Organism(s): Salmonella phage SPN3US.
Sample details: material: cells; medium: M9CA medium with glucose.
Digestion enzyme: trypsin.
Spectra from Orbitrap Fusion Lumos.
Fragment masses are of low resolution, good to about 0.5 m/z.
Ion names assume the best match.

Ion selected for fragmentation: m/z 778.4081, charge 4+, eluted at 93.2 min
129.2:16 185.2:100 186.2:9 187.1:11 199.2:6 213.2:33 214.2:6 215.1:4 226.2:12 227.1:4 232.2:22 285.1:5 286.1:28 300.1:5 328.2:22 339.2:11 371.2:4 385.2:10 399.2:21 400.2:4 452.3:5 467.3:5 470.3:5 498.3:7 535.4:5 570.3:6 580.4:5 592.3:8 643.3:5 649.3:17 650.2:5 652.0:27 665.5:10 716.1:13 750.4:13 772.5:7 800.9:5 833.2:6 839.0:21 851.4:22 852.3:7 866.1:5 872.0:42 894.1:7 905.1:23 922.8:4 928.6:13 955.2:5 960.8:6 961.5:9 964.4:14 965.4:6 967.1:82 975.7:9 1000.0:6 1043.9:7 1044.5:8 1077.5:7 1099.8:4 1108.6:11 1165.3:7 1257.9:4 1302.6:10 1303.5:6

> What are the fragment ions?
232.2	y2
535.4	y5
592.3	y6
649.3	y7
750.4	y8
851.4	y9
964.4	y10
1077.5	y11
1302.6	y13
652.0	y13++
716.1	y14++
772.5	y15++
894.1	y17++
975.7	y18++
1108.6	y20++
1165.3	y21++
1257.9	y23++
839.0	y23+++
872.0	y24+++
928.6	y26+++
967.1	y27+++
213.2	b2
328.2	b3
399.2	b4
498.3	b5
185.2	a2
300.1	a3
371.2	a4
470.3	a5
905.1	b16++ or y25+++
400.2	b4 isotope
650.2	y7 isotope
852.3	y9 isotope
965.4	y10 isotope
1303.5	y13 isotope

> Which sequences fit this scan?
LVDAVVNAIEHYNEIKPQLLTTGGTSDGR
Reliability: firm, 99%

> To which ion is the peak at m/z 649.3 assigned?
The peak at m/z 649.3 is y7: the last 7 residues (GGTSDGR), charge 1+.

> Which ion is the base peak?
The identity of the m/z 185.2 peak is a2: the first 2 residues (LV), charge 1+, minus CO.

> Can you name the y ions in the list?
y2, y5, y6, y7, y8, y9, y10, y11, y13, y14, y15, y17, y18, y20, y21, y23, y24, y26 and y27.

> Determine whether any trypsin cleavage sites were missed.
Zero.